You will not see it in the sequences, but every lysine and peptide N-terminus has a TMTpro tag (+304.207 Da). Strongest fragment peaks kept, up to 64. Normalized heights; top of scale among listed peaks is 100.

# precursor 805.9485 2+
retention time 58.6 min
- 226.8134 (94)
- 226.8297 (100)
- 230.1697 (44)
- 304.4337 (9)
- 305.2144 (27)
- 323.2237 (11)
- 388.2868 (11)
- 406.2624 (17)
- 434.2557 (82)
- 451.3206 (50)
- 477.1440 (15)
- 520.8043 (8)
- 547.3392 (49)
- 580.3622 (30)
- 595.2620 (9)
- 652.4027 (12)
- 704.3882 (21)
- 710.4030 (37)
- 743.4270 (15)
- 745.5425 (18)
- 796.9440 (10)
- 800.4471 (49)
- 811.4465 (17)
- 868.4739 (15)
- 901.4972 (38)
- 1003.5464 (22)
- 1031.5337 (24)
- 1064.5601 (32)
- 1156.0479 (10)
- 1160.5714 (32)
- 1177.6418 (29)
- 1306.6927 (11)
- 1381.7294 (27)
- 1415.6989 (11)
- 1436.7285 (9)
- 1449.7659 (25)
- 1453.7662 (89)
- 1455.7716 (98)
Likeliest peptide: Q(+0.98)LYTGYEK
Confidence: 0.99
Modifications: deamidation on Q1
Error: -1.5 ppm
Observed mass: 1609.882 Da
Order taken from the database: none
Ions assigned: {"b1": 434.2557, "y1": 451.3206, "y4": 800.4471, "b2": 547.3392, "y5": 901.4972, "b3": 710.4030, "y6": 1064.5601, "b7": 1160.5714, "y2": 580.3622, "y7": 1177.6418, "cleaved tag": 305.2144, "b6": 1031.5337, "a6": 1003.5464, "a1": 406.2624, "b4": 811.4465, "b5": 868.4739, "y3": 743.4270, "prec-H2O(2+)": 796.9440}

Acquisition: The proteins were cleaved with trypsin. Measured on Orbitrap Fusion Lumos.